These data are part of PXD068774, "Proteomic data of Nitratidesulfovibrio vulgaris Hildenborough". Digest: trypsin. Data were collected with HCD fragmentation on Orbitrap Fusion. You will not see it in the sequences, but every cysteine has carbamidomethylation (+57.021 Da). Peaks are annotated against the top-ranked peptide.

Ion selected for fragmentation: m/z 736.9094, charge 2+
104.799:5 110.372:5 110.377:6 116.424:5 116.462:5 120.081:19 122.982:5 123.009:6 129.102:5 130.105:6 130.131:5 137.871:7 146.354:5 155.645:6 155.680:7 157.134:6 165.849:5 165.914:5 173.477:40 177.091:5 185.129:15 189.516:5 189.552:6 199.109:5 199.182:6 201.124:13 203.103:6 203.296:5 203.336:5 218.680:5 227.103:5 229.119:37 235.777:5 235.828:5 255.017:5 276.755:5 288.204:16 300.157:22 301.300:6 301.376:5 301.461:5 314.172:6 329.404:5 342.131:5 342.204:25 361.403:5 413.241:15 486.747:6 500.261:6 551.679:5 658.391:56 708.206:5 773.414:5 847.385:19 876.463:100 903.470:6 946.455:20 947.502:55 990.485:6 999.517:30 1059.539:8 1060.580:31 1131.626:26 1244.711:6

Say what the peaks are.
y2 at 288.20, y7 at 876.46, y8 at 947.50, y9 at 1060.58, y10 at 1131.63, y11 at 1244.71, b2 at 229.12, b3 at 342.20, b4 at 413.24, a2 at 201.12, internal-LA-CO at 157.13, internal-LA at 185.13, internal-ELA at 314.17, F immonium at 120.08

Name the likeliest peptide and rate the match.
VELALAPQFTDIR (0.99)

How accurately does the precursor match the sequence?
A theoretical m/z of 736.9090 puts the error at +0.5 ppm.